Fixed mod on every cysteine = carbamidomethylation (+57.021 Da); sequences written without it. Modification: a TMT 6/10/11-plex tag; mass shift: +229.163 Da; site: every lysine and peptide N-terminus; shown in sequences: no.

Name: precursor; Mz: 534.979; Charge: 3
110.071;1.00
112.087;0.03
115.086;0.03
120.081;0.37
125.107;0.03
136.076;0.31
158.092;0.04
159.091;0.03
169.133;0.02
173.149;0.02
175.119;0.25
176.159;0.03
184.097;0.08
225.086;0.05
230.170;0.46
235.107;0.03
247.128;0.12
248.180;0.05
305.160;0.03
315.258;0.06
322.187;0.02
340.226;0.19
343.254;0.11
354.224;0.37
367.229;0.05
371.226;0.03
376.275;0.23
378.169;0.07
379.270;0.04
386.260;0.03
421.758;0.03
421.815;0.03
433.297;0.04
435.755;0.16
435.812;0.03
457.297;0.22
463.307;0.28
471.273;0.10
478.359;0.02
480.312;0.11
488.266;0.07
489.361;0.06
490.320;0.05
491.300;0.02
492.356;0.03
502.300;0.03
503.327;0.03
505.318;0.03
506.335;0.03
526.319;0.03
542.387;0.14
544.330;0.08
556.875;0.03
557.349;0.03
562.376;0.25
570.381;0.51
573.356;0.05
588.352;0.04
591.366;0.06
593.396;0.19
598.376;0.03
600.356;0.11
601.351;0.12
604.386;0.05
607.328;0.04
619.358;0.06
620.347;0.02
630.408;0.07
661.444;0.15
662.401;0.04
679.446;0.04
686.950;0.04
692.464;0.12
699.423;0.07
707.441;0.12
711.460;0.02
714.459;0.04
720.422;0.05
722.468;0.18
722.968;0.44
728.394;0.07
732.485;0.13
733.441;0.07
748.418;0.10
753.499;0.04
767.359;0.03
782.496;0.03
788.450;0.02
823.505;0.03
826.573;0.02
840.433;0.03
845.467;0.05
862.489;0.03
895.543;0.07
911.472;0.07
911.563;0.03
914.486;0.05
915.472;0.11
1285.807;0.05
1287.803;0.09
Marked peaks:
  110.07 immonium H
  136.08 immonium Y
  230.17 whole tag
  376.28 y1
  435.76 b5^2
  457.30 b2
  505.32 y2
  542.39 a3
  570.38 b3
  620.35 y3
  733.44 b4
Top hit: NILYHLDEK, 75%; or something unlisted, 25%
Measured neutral mass: 1601.915 Da

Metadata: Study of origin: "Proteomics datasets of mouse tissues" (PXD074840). The material is from Mus musculus. The sample: strain: C57BL/6N; sex: male and female mixed in TMT set. Digest: trypsin. Acquisition details: instrument Orbitrap Exploris 240, fragmentation HCD.